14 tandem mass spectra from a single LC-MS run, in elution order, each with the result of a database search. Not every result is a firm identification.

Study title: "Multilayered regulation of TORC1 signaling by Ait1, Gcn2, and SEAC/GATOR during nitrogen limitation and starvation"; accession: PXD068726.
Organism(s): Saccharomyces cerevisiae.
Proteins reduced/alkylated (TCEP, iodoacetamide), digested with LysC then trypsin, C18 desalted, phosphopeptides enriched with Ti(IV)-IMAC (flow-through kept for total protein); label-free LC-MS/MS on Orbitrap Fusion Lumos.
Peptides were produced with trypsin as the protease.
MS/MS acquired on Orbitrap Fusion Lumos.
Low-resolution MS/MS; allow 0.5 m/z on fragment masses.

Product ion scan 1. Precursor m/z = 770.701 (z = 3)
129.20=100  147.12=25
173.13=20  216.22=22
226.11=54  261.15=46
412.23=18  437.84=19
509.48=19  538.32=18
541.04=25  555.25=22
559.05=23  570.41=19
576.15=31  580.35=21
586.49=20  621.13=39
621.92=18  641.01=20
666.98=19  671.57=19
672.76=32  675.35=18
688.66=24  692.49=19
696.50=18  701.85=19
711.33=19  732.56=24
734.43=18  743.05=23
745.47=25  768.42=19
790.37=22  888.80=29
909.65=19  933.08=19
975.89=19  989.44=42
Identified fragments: y(1)-H2O = 129.20, y(1) = 147.12, y(2) = 261.15, b(4)-H3PO4 = 412.23, y(5) = 576.15, y(11)²⁺ = 621.13, y(6) = 675.35, b(6) = 696.50, b(12)²⁺ = 711.33, y(13)-H2O²⁺ = 734.43, b(13)²⁺ = 768.42, b(18)-H3PO4²⁺ or b(17)²⁺ = 975.89, y(9) = 989.44
Peptide call: LS[+79.9663]KTSVQEDDHTNVVSEVNK with an M+1 precursor, probability 40%; alternatively LSKT[+79.9663]SVQEDDHTNVVSEVNK with an M+1 precursor, probability 25%; alternatively LSKTS[+79.9663]VQEDDHTNVVSEVNK with an M+1 precursor, probability 25%
Observed mass: 2309.081 Da (M+1 peak)

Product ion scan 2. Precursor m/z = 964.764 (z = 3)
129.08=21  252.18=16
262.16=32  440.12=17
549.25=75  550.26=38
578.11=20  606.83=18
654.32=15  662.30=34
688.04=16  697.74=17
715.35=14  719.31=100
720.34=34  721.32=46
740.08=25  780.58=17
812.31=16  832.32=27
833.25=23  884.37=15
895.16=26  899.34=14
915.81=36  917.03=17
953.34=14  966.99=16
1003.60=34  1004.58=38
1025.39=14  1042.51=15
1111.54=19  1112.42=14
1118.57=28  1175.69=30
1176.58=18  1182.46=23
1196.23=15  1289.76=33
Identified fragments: y(2) = 262.16, y(5) = 549.25, y(6) = 662.30, b(14)²⁺ = 715.35, y(7) = 719.31, y(7) M+1 = 720.34, b(8) = 812.31, y(8) = 832.32, y(10) = 1003.60, b(10)-NH3 = 1025.39, b(10) = 1042.51, b(11)-H2O = 1111.54, b(11)-H2O M+1 = 1112.42, y(11) = 1118.57, y(12) = 1175.69, y(12) M+1 = 1176.58, b(12)-H2O = 1182.46, y(13) = 1289.76
Peptide call: GTSSIHNDTESANDSSNGN[+0.9840]GNLGLGTESR, probability 65%; alternatively GTSSIHNDTESANDSSNGNGN[+0.9840]LGLGTESR, probability 20%
Observed mass: 2891.270 Da

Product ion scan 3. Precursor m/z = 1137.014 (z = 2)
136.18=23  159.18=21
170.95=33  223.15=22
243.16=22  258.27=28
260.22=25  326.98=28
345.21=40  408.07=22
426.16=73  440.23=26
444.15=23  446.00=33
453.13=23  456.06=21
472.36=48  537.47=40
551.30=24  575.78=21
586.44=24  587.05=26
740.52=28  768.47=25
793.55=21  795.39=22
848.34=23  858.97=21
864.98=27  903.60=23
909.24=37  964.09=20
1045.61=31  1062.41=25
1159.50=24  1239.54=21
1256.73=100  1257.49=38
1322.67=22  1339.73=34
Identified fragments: y(2)-NH3 = 243.16, b(3)-H2O = 258.27, y(2) = 260.22, b(4)-H2O = 345.21, b(5)-H2O = 444.15, y(4) = 472.36, y(5) = 586.44, y(10)-NH3 = 1045.61, y(10) = 1062.41, y(11) = 1159.50, y(12)-NH3 = 1239.54, y(12) = 1256.73, y(13)-H3PO4 = 1339.73
Peptide call: SSTSVQSSAT[+79.9663]PPSNTSSNPDIK with an M+1 precursor, probability 45%; alternatively SSTSVQSS[+79.9663]ATPPSNTSSNPDIK with an M+1 precursor, probability 10%; alternatively SSTSVQS[+79.9663]SATPPSNTSSNPDIK with an M+1 precursor, probability 10%; alternatively S[+79.9663]STSVQSSATPPSNTSSNPDIK with an M+1 precursor, probability 10%
Observed mass: 2272.013 Da (M+1 peak)

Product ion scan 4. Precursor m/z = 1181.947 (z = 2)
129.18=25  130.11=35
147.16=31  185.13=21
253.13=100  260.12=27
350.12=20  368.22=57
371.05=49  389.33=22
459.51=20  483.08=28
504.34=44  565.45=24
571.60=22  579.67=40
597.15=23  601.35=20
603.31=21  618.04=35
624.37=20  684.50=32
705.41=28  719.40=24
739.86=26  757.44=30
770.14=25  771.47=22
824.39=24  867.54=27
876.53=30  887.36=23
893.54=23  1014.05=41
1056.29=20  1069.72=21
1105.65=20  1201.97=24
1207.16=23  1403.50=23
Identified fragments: y(1)-H2O = 129.18, y(1)-NH3 = 130.11, y(1) = 147.16, b(2) = 253.13, y(2) = 260.12, b(3)-H2O = 350.12, b(3) = 368.22, y(3) = 389.33, b(4) = 483.08, y(4) = 504.34, b(5) = 597.15, y(5)-NH3 = 601.35, y(5) = 618.04, b(6) = 684.50, y(7)-NH3 = 757.44, a(7) = 771.47
Peptide call: DHDDNSDY[+79.9663]ESNDTGVNDELK with an M+1 precursor, probability 35%; alternatively DHDDNS[+79.9663]DYESNDTGVNDELK with an M+1 precursor, probability 25%; alternatively DHDDNSDYESNDT[+79.9663]GVNDELK with an M+1 precursor, probability 25%; alternatively DHDDNSDYES[+79.9663]NDTGVNDELK with an M+1 precursor, probability 15%
Observed mass: 2361.879 Da (M+1 peak)

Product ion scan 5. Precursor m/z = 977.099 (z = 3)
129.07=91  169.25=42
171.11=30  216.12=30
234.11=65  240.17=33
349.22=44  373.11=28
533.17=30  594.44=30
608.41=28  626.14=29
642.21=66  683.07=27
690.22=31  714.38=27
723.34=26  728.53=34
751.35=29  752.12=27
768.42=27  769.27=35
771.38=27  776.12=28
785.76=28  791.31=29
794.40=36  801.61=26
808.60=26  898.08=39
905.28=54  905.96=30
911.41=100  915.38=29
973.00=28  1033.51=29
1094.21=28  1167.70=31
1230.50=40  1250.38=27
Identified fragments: y(1)-H2O = 129.07, a(2) = 169.25, y(2)-H2O = 216.12, y(2) = 234.11, y(3) = 349.22, y(5) = 533.17, b(6) = 626.14, b(7)-H2O = 723.34, y(19)³⁺ = 768.42, y(7) = 791.31, y(23)³⁺ or y(24)-H3PO4³⁺ = 911.41, y(9) = 1033.51, y(18)²⁺ = 1094.21, y(20)-H3PO4²⁺ = 1167.70, y(11)-H3PO4 = 1230.50
Peptide call: VPGENEDESKEEEKS[+79.9663]QELEEAIDSK with an M+1 precursor, probability 75%; alternatively VPGENEDES[+79.9663]KEEEKSQELEEAIDSK with an M+1 precursor, probability 15%
Observed mass: 2928.275 Da (M+1 peak)

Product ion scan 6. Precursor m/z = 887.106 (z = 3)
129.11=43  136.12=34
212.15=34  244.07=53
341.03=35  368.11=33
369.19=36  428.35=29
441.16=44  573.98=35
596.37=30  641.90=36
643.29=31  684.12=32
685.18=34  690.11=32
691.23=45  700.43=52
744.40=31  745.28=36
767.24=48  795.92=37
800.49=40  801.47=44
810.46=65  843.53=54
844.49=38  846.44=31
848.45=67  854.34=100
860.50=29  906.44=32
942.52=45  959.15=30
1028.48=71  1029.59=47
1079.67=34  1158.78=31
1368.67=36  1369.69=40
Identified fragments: y(4)-H3PO4 = 428.35, y(6)-H3PO4 = 643.29, b(11)²⁺ = 685.18, y(7)-H3PO4 = 744.40, y(13)²⁺ or y(14)-H3PO4²⁺ = 767.24, y(8)-H3PO4 = 843.53, y(8)-H3PO4 M+1 = 844.49, precursor-H3PO4³⁺ = 854.34, y(9)-H3PO4 = 942.52, b(8) = 1028.48, b(8) M+1 = 1029.59, y(10)-H3PO4 = 1079.67, b(11) = 1368.67
Peptide call: LREWQNSNPQDLHVVTSQIS[+79.9663]AR with an M+1 precursor, probability 40%; alternatively LREWQNSNPQDLHVVTS[+79.9663]QISAR with an M+1 precursor, probability 40%
Observed mass: 2658.296 Da (M+1 peak)

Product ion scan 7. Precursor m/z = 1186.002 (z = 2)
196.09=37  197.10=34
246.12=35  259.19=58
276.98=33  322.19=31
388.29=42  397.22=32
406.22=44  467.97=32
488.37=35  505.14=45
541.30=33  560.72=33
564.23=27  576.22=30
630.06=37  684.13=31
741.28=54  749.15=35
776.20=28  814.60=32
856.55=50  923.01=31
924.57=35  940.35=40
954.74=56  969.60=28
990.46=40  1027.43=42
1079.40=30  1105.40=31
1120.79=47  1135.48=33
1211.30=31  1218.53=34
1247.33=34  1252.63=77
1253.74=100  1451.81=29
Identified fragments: b(2)-H2O = 259.19, b(2) = 276.98, y(2) = 322.19, b(3) = 406.22, y(5) = 741.28, y(6) = 856.55, y(8) = 1027.43, y(10) = 1252.63
Peptide call: EM[+15.9949]EYALS[+79.9663]PTPQGNDYQQFR with an M+1 precursor, probability 55%; alternatively EM[+15.9949]EY[+79.9663]ALSPTPQGNDYQQFR with an M+1 precursor, probability 15%; alternatively EM[+15.9949]EYALSPT[+79.9663]PQGNDYQQFR with an M+1 precursor, probability 15%
Observed mass: 2369.989 Da (M+1 peak)

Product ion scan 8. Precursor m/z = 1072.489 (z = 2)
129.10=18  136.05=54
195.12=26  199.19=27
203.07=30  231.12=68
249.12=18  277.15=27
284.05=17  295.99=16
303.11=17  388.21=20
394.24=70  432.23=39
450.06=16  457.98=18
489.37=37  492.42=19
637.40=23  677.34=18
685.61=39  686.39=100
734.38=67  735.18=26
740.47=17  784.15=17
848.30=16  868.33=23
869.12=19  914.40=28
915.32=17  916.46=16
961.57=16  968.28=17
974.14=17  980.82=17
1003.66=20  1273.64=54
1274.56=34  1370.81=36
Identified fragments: y(1)-H2O = 129.10, immonium Y = 136.05, a(2) = 203.07, b(2) = 231.12, b(3) = 394.24, y(4)-H2O = 432.23, y(4) = 450.06, y(12)-H3PO4²⁺ = 637.40, y(12)-H2O²⁺ = 677.34, y(12)²⁺ = 686.39, y(14)-H3PO4²⁺ = 734.38, y(12)-H3PO4 = 1273.64, y(11) = 1274.56, y(13)-H3PO4 = 1370.81
Peptide call: TEYLAPPPLSEEQAS[+79.9663]STDK with an M+1 precursor, probability 55%; alternatively TEYLAPPPLSEEQASS[+79.9663]TDK with an M+1 precursor, probability 15%; alternatively TEYLAPPPLSEEQASST[+79.9663]DK with an M+1 precursor, probability 15%
Observed mass: 2142.963 Da (M+1 peak)

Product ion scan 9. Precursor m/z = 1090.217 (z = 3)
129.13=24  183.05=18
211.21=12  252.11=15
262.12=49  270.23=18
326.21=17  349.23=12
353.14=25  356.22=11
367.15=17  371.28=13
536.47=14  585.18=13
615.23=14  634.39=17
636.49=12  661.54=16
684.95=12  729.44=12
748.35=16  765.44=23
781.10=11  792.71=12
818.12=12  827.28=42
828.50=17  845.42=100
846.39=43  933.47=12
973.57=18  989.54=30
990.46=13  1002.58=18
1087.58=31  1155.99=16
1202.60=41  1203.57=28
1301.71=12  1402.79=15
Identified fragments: y(2) = 262.12, b(6) = 636.49, y(6) = 661.54, y(7) = 748.35, b(7) = 765.44, y(8) = 845.42, y(8) M+1 = 846.39, b(9) = 933.47, y(9) = 973.57, b(10)-H3PO4 = 1002.58, y(10) = 1087.58, y(11) = 1202.60, y(11) M+1 = 1203.57, y(12) = 1301.71, y(13) = 1402.79
Peptide call: TKPLPVEPAS[+79.9663]PSISLPTATVDNQPSGQVDSR, probability 55%; alternatively TKPLPVEPASPSISLPT[+79.9663]ATVDNQPSGQVDSR, probability 15%; alternatively TKPLPVEPASPSIS[+79.9663]LPTATVDNQPSGQVDSR, probability 10%; alternatively TKPLPVEPASPS[+79.9663]ISLPTATVDNQPSGQVDSR, probability 5%
Observed mass: 3267.629 Da

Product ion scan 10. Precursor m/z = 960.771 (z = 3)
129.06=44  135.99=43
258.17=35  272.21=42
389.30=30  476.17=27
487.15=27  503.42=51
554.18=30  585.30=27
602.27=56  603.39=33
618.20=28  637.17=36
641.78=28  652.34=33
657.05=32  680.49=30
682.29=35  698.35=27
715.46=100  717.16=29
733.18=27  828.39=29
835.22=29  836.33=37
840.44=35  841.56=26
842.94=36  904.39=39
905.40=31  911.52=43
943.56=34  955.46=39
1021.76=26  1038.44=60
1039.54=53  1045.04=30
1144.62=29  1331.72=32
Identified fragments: y(1)-H2O = 129.06, y(2)-NH3 = 258.17, y(3) = 389.30, y(4) = 503.42, y(5)-NH3 = 585.30, y(5) = 602.27, y(6)-NH3 = 698.35, y(6) = 715.46, y(7) = 828.39, b(8) = 840.44, y(8) = 943.56, b(9) = 955.46, b(10)-H3PO4 = 1038.44, y(12) = 1331.72
Peptide call: DNDSHTGLDT[+79.9663]PNSNSTSLDILVNNQK with an M+1 precursor, probability 85%
Modified residues: phosphorylation on T10
Molecular formula: C113H184N35O51P
Calculated mass: 2878.2618 Da
Bond coverage: 9 of 25
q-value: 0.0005
Observed mass: 2879.291 Da (M+1 peak)
Stretches of unproven order: D1-L8, T10-N14, S15-L18, N24-K26

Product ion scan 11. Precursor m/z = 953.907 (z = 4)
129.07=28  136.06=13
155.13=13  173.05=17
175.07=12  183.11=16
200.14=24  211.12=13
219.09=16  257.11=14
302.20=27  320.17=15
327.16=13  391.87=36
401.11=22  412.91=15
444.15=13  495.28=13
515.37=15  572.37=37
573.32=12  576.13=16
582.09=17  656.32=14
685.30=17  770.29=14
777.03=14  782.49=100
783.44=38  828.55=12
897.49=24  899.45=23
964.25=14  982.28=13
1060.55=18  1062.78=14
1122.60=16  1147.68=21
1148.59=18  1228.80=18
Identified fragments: immonium Y = 136.06, y(1) = 175.07, y(7)²⁺ = 391.87, b(4) = 444.15, y(4) = 515.37, y(5) = 572.37, y(5) M+1 = 573.32, y(6) = 685.30, y(7) = 782.49, y(7) M+1 = 783.44, y(8) = 897.49, b(8)-H3PO4 = 899.45, y(9) = 1060.55, y(10) = 1147.68, y(10) M+1 = 1148.59, b(21)²⁺ = 1228.80
Peptide call: SREAQS[+79.9663]EESEDEESGS[+79.9663]KEN[+0.9840]GEPLSYDPLGNLIR, probability 80%; alternatively SREAQ[+0.9840]S[+79.9663]EESEDEESGS[+79.9663]KENGEPLSYDPLGNLIR, probability 10%
Observed mass: 3811.599 Da

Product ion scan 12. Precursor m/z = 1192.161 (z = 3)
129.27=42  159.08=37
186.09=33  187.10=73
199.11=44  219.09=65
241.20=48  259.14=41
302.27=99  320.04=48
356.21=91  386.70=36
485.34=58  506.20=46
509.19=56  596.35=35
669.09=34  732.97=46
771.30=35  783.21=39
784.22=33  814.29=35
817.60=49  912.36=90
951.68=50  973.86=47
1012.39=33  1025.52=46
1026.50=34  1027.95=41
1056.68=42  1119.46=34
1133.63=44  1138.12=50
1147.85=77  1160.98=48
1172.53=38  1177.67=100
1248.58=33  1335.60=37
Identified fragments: a(2) = 159.08, b(2) = 187.10, y(11)²⁺ = 732.97, y(6) = 783.21, y(7) = 912.36, y(8) = 1025.52, y(8) M+1 = 1026.50, y(9) = 1172.53, y(10) = 1335.60
Peptide call: DAVTEGKSLEGDLT[+79.9663]PEEEEEYFIEC[+57.0215]DDDMK with an M+1 precursor, probability 50%; alternatively DAVT[+79.9663]EGKSLEGDLTPEEEEEYFIEC[+57.0215]DDDMK with an M+1 precursor, probability 20%; alternatively DAVTEGKS[+79.9663]LEGDLTPEEEEEYFIEC[+57.0215]DDDMK with an M+1 precursor, probability 15%
Observed mass: 3573.461 Da (M+1 peak)

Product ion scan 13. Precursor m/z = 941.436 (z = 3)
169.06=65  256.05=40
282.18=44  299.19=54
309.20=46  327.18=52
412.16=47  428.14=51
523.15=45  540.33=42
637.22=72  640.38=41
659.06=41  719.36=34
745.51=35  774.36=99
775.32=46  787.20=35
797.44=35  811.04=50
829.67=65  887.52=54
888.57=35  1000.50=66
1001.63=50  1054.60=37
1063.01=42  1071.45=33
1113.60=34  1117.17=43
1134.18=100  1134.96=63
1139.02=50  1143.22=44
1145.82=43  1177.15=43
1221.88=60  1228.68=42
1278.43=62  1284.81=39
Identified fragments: b(3) = 256.05, b(4) = 327.18, y(4) = 523.15, y(5) = 637.22, y(6) = 774.36, y(6) M+1 = 775.32, b(14)²⁺ = 797.44, y(7) = 887.52, y(7) M+1 = 888.57, y(8) = 1000.50, y(8) M+1 = 1001.63, y(17)²⁺ = 1063.01, y(9) = 1113.60, y(10) = 1228.68
Peptide call: TGPAIQEES[+79.9663]DNEIEDLLIHNFNSR with an M+1 precursor, probability 90%
Modified residues: phosphorylation on S9
Molecular formula: C116H182N33O47P
Calculated mass: 2820.2603 Da
Bond coverage: 10 of 23
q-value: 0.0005
Observed mass: 2821.286 Da (M+1 peak)
Stretches of unproven order: T1-P3, I5-E7, E8-E14, F21-R24

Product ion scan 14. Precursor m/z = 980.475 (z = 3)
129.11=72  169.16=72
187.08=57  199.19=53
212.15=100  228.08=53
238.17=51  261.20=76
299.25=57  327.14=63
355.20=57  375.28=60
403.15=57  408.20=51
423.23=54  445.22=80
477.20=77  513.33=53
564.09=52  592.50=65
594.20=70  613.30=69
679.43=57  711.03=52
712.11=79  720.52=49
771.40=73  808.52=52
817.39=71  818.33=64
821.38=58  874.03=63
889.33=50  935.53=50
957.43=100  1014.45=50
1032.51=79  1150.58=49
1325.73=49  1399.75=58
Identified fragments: y(1)-H2O = 129.11, b(2) = 187.08, y(2) = 261.20, y(4) = 445.22, y(8) = 771.40, y(18)²⁺ = 817.39, b(22)²⁺ = 935.53, y(10) = 957.43, y(14) = 1325.73
Peptide call: GESASPPAAAGN[+0.9840]GGT[+79.9663]PGGPPASLADALAAALNK, probability 75%; alternatively GESAS[+79.9663]PPAAAGNGGTPGGPPASLADALAAALNK with an M+1 precursor, probability 5%
Observed mass: 2938.403 Da